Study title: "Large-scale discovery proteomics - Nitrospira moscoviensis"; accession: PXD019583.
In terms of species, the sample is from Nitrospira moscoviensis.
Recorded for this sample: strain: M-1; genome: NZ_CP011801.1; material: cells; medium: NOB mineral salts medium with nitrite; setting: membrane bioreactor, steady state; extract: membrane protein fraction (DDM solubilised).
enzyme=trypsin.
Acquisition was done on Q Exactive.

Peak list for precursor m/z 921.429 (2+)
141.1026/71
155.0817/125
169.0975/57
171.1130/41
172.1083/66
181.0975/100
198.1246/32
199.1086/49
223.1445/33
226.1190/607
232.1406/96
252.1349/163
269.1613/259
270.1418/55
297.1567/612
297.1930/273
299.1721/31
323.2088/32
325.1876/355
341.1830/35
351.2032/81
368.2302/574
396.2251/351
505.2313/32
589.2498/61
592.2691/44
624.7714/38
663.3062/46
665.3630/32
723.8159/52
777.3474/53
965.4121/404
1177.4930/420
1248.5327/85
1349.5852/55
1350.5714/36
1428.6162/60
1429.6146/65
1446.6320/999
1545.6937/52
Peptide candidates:
1. APGAVPTAPDGMNASGSEGR [almost certain]
Explained intensity: 87%
Backbone bonds with an ion: 12 of 19
Species: Nitrospira moscoviensis
Order taken from the database: A1-P2, P9-D10, G11-M12, S15-E18, G19-R20
Peak annotations: y15 = 1446.6320, b4 = 297.1567, b3 = 226.1190, a5 = 368.2302, y12 = 1177.4930, y10 = 965.4121, internal PGAV = 325.1876, b5 = 396.2251, a4 = 269.1613, internal PG = 155.0817, internal PT-H2O = 181.0975, y2 = 232.1406, y13 = 1248.5327, a2 = 141.1026, y15-NH3 = 1429.6146, y12(2+) = 589.2498, y15-H2O = 1428.6162, b2 = 169.0975, y14 = 1349.5852, y8 = 777.3474, y15(2+) = 723.8159, y16 = 1545.6937, internal PT = 199.1086, y7 = 663.3062, y6 = 592.2691, internal AV = 171.1130, y13(2+) = 624.7714, a3 = 198.1246, b8 = 665.3630